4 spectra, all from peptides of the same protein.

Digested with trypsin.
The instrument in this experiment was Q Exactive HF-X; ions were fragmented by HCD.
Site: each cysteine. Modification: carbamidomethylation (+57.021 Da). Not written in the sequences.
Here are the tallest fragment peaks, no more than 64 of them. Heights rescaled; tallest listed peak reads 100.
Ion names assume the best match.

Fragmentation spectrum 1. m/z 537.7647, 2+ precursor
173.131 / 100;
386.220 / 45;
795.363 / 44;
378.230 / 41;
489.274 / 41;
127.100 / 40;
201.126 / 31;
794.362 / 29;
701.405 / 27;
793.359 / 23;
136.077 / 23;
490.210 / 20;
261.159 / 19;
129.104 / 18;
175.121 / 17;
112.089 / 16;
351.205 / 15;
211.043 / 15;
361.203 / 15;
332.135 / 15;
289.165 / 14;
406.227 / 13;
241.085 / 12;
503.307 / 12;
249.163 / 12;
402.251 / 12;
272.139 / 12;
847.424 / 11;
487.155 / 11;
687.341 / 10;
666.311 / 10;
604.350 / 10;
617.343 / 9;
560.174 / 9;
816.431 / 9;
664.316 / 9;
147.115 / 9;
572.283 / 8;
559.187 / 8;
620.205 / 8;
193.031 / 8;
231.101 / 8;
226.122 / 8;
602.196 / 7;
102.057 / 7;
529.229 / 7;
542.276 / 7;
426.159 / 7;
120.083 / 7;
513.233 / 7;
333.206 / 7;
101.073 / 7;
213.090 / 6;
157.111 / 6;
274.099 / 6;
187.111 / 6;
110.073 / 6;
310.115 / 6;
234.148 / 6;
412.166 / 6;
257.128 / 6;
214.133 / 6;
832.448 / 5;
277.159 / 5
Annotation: {"175.12": "y1", "289.17": "y2", "402.25": "y3", "604.35": "y5", "701.41": "y6", "351.21": "y6 2+", "816.43": "y7", "157.11": "y1-H2O", "272.14": "y2-NH3", "241.09": "b2-H2O", "102.06": "a1", "231.10": "a2", "112.09": "imm(R-NH3)"}
Peptide: EEDPTTINR (0.99)

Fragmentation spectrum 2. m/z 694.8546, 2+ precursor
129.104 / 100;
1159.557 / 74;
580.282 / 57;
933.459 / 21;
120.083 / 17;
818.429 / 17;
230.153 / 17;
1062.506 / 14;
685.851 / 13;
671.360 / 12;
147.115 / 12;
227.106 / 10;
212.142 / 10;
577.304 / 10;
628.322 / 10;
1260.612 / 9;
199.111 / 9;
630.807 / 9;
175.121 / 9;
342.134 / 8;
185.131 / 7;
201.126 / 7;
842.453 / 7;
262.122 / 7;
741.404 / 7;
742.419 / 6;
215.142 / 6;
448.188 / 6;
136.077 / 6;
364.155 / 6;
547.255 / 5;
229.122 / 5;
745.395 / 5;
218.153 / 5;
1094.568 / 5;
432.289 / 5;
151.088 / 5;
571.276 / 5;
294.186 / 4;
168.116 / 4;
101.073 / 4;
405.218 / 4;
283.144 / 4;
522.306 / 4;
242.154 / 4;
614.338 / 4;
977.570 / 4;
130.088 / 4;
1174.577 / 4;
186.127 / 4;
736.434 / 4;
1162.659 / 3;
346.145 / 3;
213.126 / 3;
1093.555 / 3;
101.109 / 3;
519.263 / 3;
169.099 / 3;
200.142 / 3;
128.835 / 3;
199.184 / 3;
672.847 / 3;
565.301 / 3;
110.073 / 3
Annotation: {"175.12": "y1", "614.34": "y4", "671.36": "y5", "818.43": "y6", "933.46": "y7", "1062.51": "y8", "1159.56": "y9", "580.28": "y9 2+", "1260.61": "y10", "630.81": "y10 2+", "230.15": "b2", "571.28": "b5", "212.14": "b2-H2O", "213.13": "b2-NH3", "101.11": "a1", "685.85": "prec-H2O 2+", "199.11": "internal TP", "227.11": "internal PE", "342.13": "internal PED", "120.08": "imm(F)", "136.08": "imm(Y)"}
Peptide: KTPEDFGYYIR (0.99)

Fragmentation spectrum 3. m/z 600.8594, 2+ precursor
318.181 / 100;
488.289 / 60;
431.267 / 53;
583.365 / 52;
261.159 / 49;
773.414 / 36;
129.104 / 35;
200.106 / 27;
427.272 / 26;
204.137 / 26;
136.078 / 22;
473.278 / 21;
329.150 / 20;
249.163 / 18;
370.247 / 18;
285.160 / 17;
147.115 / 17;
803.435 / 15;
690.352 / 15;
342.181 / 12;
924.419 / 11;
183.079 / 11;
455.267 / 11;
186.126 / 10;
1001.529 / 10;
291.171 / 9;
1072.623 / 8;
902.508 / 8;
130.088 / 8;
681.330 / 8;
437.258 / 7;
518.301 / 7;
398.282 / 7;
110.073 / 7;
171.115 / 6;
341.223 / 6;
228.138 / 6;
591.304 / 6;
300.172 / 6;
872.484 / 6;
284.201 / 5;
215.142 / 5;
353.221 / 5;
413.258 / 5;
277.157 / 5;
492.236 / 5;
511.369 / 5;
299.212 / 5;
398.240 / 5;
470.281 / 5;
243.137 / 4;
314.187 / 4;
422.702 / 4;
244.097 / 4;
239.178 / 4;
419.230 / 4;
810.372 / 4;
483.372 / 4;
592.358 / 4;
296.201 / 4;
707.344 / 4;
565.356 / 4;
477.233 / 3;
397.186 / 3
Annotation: {"147.12": "y1", "204.14": "y2", "291.17": "y3", "419.23": "y4", "518.30": "y5", "690.35": "y7", "803.44": "y8", "902.51": "y9", "1072.62": "y11", "186.13": "b2", "299.21": "b3", "398.28": "b4", "511.37": "b5", "129.10": "y1-H2O", "130.09": "y1-NH3", "483.37": "a5"}
Peptide: KGLVIGDVQSGK (0.99)

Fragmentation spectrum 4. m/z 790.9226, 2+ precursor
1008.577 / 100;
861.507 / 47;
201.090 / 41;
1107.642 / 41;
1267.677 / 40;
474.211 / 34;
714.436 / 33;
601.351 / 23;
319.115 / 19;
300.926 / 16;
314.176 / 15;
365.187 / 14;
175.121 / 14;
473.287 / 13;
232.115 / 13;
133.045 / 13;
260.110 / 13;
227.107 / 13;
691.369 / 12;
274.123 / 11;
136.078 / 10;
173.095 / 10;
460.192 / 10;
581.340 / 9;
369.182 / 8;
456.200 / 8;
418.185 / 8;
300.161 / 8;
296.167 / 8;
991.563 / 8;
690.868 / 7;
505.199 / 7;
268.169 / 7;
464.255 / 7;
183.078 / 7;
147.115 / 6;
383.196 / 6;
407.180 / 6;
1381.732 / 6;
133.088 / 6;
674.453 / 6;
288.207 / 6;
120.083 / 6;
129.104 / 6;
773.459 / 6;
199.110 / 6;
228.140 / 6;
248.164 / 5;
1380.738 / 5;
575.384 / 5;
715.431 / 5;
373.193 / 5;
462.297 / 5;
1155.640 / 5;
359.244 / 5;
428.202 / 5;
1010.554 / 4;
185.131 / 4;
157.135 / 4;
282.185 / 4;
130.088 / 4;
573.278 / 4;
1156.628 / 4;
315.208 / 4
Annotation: {"175.12": "y1", "288.21": "y2", "359.24": "y3", "473.29": "y4", "601.35": "y5", "714.44": "y6", "861.51": "y7", "1008.58": "y8", "1107.64": "y9", "1267.68": "y10", "201.09": "b2", "314.18": "b3", "474.21": "b4", "573.28": "b5", "183.08": "b2-H2O", "296.17": "b3-H2O", "456.20": "b4-H2O", "173.10": "a2", "157.14": "internal AI-CO", "185.13": "internal AI", "232.12": "internal CV-CO", "260.11": "internal CV", "274.12": "internal IC", "373.19": "internal ICV", "407.18": "internal CVF", "120.08": "imm(F)", "133.05": "imm(C(cam))"}
Peptide: EAICVFFLQNAIR (0.90)

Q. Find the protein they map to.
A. Z1 domain-containing protein (MX635_10170, A0AAW8RBB1, Carnobacterium divergens).

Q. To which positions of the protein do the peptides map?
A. KGLVIGDVQSGK (132-143), EEDPTTINR (288-296), EAICVFFLQNAIR (399-411), KTPEDFGYYIR (602-612).

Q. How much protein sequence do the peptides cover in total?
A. Out of 876 residues, 45; that is 5%.